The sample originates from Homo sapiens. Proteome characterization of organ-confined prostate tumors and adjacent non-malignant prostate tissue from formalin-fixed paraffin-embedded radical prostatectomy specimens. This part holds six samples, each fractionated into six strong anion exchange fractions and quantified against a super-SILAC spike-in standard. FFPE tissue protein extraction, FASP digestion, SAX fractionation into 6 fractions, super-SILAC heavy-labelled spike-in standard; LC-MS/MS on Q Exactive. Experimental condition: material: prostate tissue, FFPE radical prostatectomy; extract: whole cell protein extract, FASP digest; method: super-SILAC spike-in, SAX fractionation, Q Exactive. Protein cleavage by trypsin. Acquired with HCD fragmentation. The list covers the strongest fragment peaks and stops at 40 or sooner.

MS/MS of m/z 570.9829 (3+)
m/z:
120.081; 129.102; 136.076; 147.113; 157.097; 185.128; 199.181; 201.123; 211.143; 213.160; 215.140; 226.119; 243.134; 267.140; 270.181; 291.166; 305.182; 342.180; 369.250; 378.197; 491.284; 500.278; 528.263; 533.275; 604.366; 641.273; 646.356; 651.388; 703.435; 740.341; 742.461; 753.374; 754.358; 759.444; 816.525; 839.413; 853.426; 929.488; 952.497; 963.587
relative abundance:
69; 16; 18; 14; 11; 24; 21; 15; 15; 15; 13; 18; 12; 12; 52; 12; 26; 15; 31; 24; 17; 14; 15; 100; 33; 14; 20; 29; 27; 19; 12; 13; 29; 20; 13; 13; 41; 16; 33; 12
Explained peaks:
147.11,y1 +K
305.18,y3 +TG
533.28,y5 +PM
267.14,y5(2+)
646.36,y6 +I
759.44,y7 +L
211.14,b2 +IP
754.36,b6
853.43,b7 +V
952.50,b8 +V
129.10,y1-18
641.27,int. PPWME
740.34,int. PPWMEV
Candidates, best first:
  IPPWMEVVLIPMTGK (prob. 0.99)
Formula: C81H131N17O19S2
Calculated monoisotopic mass: 1709.9249 Da
Error: +1.2 ppm
Intensity explained: 39%
Bonds covered: 8 of 14
Source protein: DNA-directed RNA polymerase I subunit RPA2 (POLR1B, Q9H9Y6)
Neutral mass: 1709.927 Da